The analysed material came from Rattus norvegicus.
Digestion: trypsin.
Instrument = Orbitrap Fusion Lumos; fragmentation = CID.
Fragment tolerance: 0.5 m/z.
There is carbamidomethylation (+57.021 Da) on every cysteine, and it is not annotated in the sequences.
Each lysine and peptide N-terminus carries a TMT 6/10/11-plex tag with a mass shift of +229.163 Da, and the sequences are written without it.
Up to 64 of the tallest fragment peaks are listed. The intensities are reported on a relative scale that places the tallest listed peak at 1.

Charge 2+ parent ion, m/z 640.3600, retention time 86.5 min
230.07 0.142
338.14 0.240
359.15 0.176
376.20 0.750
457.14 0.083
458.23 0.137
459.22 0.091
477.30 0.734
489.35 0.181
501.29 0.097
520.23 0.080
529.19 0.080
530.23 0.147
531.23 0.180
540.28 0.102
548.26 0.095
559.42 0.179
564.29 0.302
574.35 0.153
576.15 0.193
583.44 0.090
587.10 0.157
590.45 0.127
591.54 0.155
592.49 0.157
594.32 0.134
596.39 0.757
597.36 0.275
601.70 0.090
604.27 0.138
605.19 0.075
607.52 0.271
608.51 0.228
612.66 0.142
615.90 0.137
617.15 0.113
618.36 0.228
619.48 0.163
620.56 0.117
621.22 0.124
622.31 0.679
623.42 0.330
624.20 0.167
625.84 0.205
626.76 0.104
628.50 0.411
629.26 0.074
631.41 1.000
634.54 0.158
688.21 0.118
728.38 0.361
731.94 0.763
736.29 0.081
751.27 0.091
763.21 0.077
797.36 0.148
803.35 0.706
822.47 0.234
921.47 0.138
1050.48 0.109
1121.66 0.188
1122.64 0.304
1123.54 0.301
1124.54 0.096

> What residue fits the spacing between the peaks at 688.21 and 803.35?
That is a gap of 115.14, so it matches aspartate (D) (residue mass 115.03).

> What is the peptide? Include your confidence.
EVTEDTK
Match probability: 0.99

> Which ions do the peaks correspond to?
b1 at 359.15, y1 at 376.20, b2 at 458.23, y2 at 477.30, a3 at 531.23, b3 at 559.42, y3-H2O at 574.35, precursor-H2O 2+ at 631.41, b4 at 688.21, b5 at 803.35, y5 at 822.47, y6 at 921.47

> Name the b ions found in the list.
b1, b2, b3, b4 and b5.